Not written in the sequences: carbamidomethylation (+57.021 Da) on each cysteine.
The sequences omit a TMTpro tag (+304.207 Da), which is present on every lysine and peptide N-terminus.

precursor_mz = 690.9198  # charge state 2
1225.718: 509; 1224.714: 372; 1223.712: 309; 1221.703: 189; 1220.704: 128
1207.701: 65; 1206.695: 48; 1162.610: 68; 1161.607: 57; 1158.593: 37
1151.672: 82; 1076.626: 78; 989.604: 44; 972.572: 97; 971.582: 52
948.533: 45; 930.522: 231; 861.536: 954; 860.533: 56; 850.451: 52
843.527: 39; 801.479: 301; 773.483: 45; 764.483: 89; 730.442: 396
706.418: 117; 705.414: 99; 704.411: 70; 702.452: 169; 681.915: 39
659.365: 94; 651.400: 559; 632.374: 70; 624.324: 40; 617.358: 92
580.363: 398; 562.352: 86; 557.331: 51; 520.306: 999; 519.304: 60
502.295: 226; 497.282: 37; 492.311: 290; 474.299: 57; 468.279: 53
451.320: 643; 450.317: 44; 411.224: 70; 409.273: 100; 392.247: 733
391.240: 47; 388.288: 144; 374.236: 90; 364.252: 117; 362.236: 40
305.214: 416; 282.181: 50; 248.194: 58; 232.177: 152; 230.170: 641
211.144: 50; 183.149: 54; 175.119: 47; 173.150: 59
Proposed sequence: SQPLAEK
ID confidence: 99%
Runners-up: none close
Modifications: only the fixed ones
Precursor error: -1.4 ppm
Share of listed intensity explained: 62%
From protein: Coatomer subunit gamma (At4g34450, Q0WW26)
Labelled peaks:
mz,ion
183.149,int PL-CO
211.144,int PL
282.181,int PLA
305.214,whole tag
364.252,a1
374.236,y4-NH3++
392.247,b1
411.224,int PLAE
451.320,y1
492.311,a2
502.295,b2-H2O
520.306,b2
562.352,y2-H2O
580.363,y2
617.358,b3
651.400,y3
681.915,prec-H2O++
730.442,b4
764.483,y4
773.483,a5
801.479,b5
843.527,y5-H2O
861.536,y5
930.522,b6
971.582,y6-H2O
972.572,y6-NH3
989.604,y6

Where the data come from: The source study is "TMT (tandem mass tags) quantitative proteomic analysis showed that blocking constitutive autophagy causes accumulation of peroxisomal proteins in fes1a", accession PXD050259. Sample origin: Arabidopsis thaliana. Proteolytic enzyme: trypsin. Instrument: Q Exactive HF (fragmentation by HCD).